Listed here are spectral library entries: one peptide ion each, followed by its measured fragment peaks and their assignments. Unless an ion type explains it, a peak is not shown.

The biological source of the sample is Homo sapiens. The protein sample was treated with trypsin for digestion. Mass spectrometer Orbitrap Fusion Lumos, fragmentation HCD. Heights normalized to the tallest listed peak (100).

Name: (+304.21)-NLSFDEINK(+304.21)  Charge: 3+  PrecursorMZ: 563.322
120.081 28 immonium F
207.113 4 internal SF-CO
217.082 3 internal DE-CO
228.134 1 internal IN
235.108 5 internal SF
245.077 17 internal DE
263.103 17 internal FD
283.185 1 y2++
305.215 12 cleaved tag
350.135 6 internal SFD
374.135 1 internal FDE-H2O
392.146 5 internal FDE
419.258 24 b1
451.321 33 y1
504.348 7 a2
532.342 36 b2
547.353 2 y2-H2O
548.337 13 y2-NH3
565.364 100 y2
591.380 4 a3
601.364 24 b3-H2O
619.374 54 b3
661.422 2 y3-NH3
678.448 14 y3
738.448 5 a4
748.432 6 b4-H2O
766.443 14 b4
789.479 2 y4-H2O
790.467 1 y4-NH3
807.490 3 y4
864.444 2 b5-NH3
881.469 52 b5
922.517 3 y5
982.517 11 a6
992.501 2 b6-H2O
1010.511 60 b6
Posterior probability: 99%

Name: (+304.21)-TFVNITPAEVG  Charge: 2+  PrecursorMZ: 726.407
141.102 18 internal PA-CO
169.097 36 internal PA
175.108 7 y2
199.108 2 internal TP
201.087 4 internal AE
201.123 3 internal EV-CO
211.108 7 internal EV-H2O
214.119 3 internal VN
215.139 2 internal IT
228.134 2 internal NI
229.118 3 internal EV
270.145 14 internal TPA
286.140 4 y3-H2O
298.140 78 internal PAE
300.155 2 internal AEV
304.150 3 y3
305.214 3 cleaved tag
311.171 3 internal NIT-H2O
329.182 2 internal NIT
397.208 19 internal PAEV
399.188 8 internal TPAE
406.263 15 b1
472.240 19 y5
525.337 3 a2
535.320 3 b2-H2O
553.331 31 b2
573.288 2 y6
624.405 7 a3
652.399 44 b3
738.448 4 a4
766.442 100 b4
851.531 14 a5
879.526 54 b5
952.578 6 a6
962.563 15 b6-H2O
963.554 4 b6-NH3
980.573 64 b6
1148.664 2 b8
1277.705 3 b9
Posterior probability: 99%

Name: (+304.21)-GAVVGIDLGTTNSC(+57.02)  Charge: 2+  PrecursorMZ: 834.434
179.048 22 y1
201.123 4 internal ID-CO
202.082 8 internal NS
216.097 6 internal TN
229.118 6 internal ID
248.070 11 y2-H2O
266.080 28 y2
286.139 13 internal GID
303.130 8 internal TNS
305.214 8 cleaved tag
362.113 10 y3-H2O
362.236 7 b1
363.096 19 y3-NH3
380.123 8 y3
385.208 6 internal VGID
433.273 25 b2
463.160 4 y4-H2O
464.144 7 y4-NH3
481.171 4 y4
504.346 8 a3
532.342 56 b3
622.213 4 y6-NH3
631.410 61 b4
688.431 66 b5
773.520 11 a6
801.515 33 b6
916.542 100 b7
1001.630 5 a8
1029.625 23 b8
1086.647 21 b9
1169.684 7 b10-H2O
1187.694 6 b10
Posterior probability: 99%

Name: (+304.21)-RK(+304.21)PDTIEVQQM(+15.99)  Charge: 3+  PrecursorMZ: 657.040
166.053 43 y1
276.102 30 y2-H2O
277.086 32 y2-NH3
294.112 14 y2
404.161 8 y3-H2O
405.144 6 y3-NH3
553.354 32 b4++
603.878 7 b5++
635.708 14 p-CH4SO+++
636.042 23 p-CH4SO+++ isotope
651.367 8 p-NH3+++
651.700 15 p-NH3+++ isotope
660.420 10 b6++
716.428 12 b7-NH3++
724.941 100 b7++
774.476 42 b8++
774.977 44 b8++ isotope
838.504 51 b9++
839.006 62 b9++ isotope
902.534 7 b10++
Posterior probability: 99%